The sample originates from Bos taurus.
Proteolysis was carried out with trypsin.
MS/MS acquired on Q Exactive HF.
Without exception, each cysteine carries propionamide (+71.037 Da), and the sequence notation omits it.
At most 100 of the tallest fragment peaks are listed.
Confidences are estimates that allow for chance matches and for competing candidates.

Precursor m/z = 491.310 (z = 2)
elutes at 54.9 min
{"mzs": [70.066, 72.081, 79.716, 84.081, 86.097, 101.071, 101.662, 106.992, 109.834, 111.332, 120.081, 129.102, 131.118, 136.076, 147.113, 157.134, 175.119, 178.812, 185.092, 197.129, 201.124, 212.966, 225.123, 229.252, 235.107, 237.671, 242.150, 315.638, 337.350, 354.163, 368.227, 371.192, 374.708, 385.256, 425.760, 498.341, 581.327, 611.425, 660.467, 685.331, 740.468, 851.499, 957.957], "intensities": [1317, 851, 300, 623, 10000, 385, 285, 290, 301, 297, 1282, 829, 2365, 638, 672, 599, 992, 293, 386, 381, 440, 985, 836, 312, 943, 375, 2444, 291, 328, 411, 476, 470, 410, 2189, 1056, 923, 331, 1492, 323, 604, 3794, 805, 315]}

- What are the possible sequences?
  #1 LQELLPLR (confidence 0.99)

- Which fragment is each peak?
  [(86.10, "imm L/I"), (740.47, "y6"), (242.15, "b2"), (385.26, "y3"), (611.43, "y5"), (70.07, "imm P"), (425.76, "y7-H2O^2"), (175.12, "y1"), (498.34, "y4"), (225.12, "b2-NH3"), (851.50, "y7-NH3"), (368.23, "y3-NH3"), (371.19, "b3"), (354.16, "b3-NH3"), (101.07, "imm Q")]

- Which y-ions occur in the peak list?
  y1, y3, y4, y5 and y6.

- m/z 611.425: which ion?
  The identity of the m/z 611.425 peak is y5: the last 5 residues (LLPLR), charge 1+.

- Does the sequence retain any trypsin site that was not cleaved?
  Missed cleavages: none.